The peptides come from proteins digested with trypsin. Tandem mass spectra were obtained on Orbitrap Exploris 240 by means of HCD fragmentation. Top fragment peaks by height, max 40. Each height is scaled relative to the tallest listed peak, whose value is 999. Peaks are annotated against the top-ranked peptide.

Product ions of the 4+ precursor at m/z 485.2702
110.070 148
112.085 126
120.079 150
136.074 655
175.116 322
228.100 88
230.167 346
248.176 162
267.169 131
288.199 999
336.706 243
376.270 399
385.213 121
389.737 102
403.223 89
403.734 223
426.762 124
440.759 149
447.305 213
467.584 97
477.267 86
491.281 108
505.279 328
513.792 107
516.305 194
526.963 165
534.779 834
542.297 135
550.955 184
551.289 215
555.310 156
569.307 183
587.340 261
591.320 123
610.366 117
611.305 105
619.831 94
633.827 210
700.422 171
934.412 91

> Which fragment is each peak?
* 175.12 = y1 +R
* 288.20 = y2 +L
* 403.22 = y3 +D
* 336.71 = y5++ +IR
* 611.31 = y9++
* 267.17 = b2++ +[+229.1629]-FR
* 440.76 = b5++ +ALY
* 505.28 = b6++ +E
* 569.31 = b7++ +Q
* 633.83 = b8++ +E
* 550.96 = b11+++ +IRD
* 385.21 = y3-H2O
* 542.30 = y4-NH3
* 516.31 = b2-NH3
* 587.34 = b3-NH3
* 700.42 = b4-NH3
* 112.09 = immonium R-NH3
* 120.08 = immonium F
* 136.07 = immonium Y
* 230.17 = cleaved tag
* 551.29 = b11+++ 13C

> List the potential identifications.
{"[+229.1629]-FRALYEQEIRDLR": 0.99}

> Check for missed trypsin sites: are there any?
Uncut after R2 and R10; total 2.

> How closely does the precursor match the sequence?
That is an error of -8.7 ppm, since the calculated m/z is 485.2744.

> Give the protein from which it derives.
Neurofilament light polypeptide (Nefl, P08551), residues 135 to 147.

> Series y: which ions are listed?
y1, y2, y3, y5 and y9.